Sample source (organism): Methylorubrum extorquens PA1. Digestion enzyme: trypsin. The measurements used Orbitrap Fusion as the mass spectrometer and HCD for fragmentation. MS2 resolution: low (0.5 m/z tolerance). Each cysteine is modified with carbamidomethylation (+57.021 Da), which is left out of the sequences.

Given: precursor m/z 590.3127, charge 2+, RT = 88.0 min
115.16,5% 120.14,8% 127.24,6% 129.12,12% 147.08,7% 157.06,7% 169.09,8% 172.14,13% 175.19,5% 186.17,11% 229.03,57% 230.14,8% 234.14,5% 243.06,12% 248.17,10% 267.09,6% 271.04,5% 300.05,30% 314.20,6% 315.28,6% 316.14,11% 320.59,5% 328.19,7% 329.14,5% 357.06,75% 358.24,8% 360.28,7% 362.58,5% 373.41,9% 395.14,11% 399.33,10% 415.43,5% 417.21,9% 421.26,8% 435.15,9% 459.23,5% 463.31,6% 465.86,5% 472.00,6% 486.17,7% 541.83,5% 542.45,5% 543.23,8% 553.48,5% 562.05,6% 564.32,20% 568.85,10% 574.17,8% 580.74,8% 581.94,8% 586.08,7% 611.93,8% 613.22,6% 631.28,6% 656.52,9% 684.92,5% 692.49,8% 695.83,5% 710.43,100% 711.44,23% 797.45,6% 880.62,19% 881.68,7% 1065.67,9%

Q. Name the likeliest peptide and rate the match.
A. (+43.01)-AGGAGIPAFFTK
Probability correct: 90%

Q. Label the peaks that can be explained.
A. 147.08 = y1 +K | 248.17 = y2 +T | 395.14 = y3 +F | 542.45 = y4 +F | 613.22 = y5 +A | 710.43 = y6 +P | 880.62 = y8 +GI | 1065.67 = y11 +GGA | 115.16 = b1 +(+43.01)-A | 172.14 = b2 +G | 229.03 = b3 +G | 300.05 = b4 +A | 357.06 = b5 +G | 129.12 = y1-H2O | 692.49 = y6-H2O | 120.14 = immonium F | 358.24 = b5 isotope | 711.44 = y6 isotope | 881.68 = y8 isotope

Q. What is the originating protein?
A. CoA transferase subunit A (KEC54_16285, A0AAX3W9P9), residues 110 to 121; it is shared, with other genes numbering 1.

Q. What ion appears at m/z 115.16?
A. At m/z 115.16 the ion is b1, which denotes the first residue (A), charge 1+.